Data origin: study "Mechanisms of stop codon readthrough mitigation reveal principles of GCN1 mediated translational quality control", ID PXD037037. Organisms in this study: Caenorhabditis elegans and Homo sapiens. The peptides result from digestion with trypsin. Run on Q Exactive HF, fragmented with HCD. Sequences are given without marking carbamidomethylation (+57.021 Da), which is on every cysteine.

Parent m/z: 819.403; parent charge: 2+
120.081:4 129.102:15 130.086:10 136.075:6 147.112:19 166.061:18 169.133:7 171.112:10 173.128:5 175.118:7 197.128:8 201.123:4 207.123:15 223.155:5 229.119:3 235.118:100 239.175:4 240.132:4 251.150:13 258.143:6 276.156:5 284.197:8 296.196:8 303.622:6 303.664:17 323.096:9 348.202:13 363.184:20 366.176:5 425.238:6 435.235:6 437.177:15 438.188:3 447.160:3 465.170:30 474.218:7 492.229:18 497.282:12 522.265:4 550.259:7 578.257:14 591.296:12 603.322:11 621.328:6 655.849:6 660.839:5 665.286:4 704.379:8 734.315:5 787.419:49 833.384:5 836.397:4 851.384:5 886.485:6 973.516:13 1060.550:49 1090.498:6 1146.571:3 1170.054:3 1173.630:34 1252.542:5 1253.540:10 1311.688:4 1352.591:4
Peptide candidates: {"DDPHLSSVPVVESEK": "99%"}
Molecular formula: C70H112N18O27; Calculated mass: 1636.7944 Da; Intensity explained: 77%; Bonds covered: 12 of 14; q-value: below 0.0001; Protein: Spliceosome-associated protein CWC27 homolog (CWC27, Q6UX04); Location: 238-252; Protein's organism: Homo sapiens; Precursor neutral mass: 1636.791 Da; Order taken from the database: P9-V10
Assignments:
129.102 → y1-H2O
130.086 → y1-NH3
147.112 → y1
169.133 → int. VP-CO
173.128 → int. LS-CO
197.128 → int. VP
201.123 → int. LS
207.123 → int. PH-CO
223.155 → int. HL-CO
229.119 → int. VE
235.118 → int. PH
251.150 → int. HL
258.143 → y2-H2O
276.156 → y2
296.196 → int. VPV
348.202 → int. PHL
363.184 → y3
425.238 → int. PVVE
435.235 → y8-NH3 2+
437.177 → a4
447.160 → b4-H2O
465.170 → b4
474.218 → y4-H2O
492.229 → y4
522.265 → y10-NH3 2+
550.259 → a5
578.257 → b5
591.296 → y5
655.849 → y12 2+
665.286 → b6
704.379 → y13 2+
734.315 → b7-H2O
787.419 → y7
833.384 → b8-H2O
851.384 → b8
886.485 → y8
973.516 → y9
1060.550 → y10
1146.571 → b11
1173.630 → y11